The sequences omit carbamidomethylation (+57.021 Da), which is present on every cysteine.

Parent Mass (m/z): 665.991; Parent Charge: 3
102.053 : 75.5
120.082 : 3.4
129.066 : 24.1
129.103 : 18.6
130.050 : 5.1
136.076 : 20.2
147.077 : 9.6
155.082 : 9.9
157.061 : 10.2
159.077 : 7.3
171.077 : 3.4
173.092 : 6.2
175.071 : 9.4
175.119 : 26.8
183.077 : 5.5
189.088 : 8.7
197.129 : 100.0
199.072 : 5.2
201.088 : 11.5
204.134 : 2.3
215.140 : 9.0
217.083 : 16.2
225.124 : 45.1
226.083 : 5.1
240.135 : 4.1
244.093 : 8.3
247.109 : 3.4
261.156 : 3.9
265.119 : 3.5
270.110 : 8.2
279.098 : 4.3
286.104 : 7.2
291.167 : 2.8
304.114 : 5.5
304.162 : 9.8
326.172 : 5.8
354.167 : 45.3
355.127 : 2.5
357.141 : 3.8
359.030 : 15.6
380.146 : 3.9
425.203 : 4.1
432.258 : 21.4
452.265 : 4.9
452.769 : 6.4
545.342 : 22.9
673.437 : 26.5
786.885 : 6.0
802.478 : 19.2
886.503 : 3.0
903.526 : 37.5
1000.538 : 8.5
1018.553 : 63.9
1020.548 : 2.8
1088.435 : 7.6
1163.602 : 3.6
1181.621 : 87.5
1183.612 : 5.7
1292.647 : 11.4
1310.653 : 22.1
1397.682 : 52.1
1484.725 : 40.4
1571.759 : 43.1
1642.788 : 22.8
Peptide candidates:
1) (-17.03)-QIEASSSEYDTEKLKER - 99%
Chemical formula: C84H134N22O34
Explained intensity: 78%
Cleavages seen: 15 of 16
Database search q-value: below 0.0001
Protein match: Chaperonin GroEL (groL, A0A0B7GQ81)
Location: 351-367
Measured neutral mass: 1994.951 Da
Residues whose order the peaks leave open: Q1-I2
Identified fragments:
immonium Y: 136.076
internal-SS-CO: 147.077
internal-SS-H2O: 157.061
internal-AS: 159.077
internal-EA-CO: 173.092
internal-SS: 175.071
y1: 175.119
internal-EA-H2O: 183.077
internal-SE-CO: 189.088
a2: 197.129
internal-SE-H2O: 199.072
internal-EA: 201.088
internal-SE: 217.083
b2: 225.124
internal-YD: 279.098
internal-SSE-H2O: 286.104
internal-SSE: 304.114
y2: 304.162
a3: 326.172
b3: 354.167
internal-SEY: 380.146
b4: 425.203
y3: 432.258
y7++: 452.265
y4: 545.342
y5: 673.437
y6: 802.478
y7-NH3: 886.503
y7: 903.526
y8-H2O: 1000.538
y8: 1018.553
y9-H2O: 1163.602
y9: 1181.621
y10-H2O: 1292.647
y10: 1310.653
y11: 1397.682
y12: 1484.725
y13: 1571.759
y14: 1642.788

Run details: Conditions of this sample: material: cell pellet. Digested with trypsin. The spectra were recorded on Q Exactive.